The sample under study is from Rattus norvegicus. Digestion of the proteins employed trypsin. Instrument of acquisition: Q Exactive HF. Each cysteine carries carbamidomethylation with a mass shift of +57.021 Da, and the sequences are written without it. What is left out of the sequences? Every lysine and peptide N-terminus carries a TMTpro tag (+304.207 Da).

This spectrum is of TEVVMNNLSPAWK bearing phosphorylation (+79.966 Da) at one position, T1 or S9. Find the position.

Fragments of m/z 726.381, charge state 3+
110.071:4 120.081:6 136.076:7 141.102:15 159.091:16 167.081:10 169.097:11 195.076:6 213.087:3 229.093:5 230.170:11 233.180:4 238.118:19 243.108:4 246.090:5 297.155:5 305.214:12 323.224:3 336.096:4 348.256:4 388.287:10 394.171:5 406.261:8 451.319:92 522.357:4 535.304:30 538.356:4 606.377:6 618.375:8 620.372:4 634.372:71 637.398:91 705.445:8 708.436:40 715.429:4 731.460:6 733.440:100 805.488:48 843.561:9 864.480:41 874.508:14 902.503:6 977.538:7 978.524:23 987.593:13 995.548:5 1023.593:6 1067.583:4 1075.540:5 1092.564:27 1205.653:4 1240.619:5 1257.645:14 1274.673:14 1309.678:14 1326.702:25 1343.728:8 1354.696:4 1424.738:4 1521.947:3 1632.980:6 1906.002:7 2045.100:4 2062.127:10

Site = S9; peptide = TEVVMNNLS[Phospho]PAWK. Supporting ion data: b3 at 634.372, b4 at 733.440 and b5 at 864.480. Fit: S9, not T1.

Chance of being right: 99%
Explained peaks: int PA-CO 141.102 | immonium W 159.091 | int PA 169.097 | int NN 229.093 | int MN 246.090 | cleaved tag 305.214 | int S[Phospho]PA 336.096 | b1 406.261 | y1 451.319 | b2 535.304 | a3 606.377 | y2-NH3 620.372 | b3 634.372 | y2 637.398 | a4 705.445 | y3 708.436 | b4-H2O 715.429 | b4 733.440 | y4 805.488 | b5 864.480 | y5-H3PO4 874.508 | b6 978.524 | y6-H3PO4 987.593 | b7-NH3 1075.540 | b7 1092.564 | b8 1205.653 | b9-H3PO4 1274.673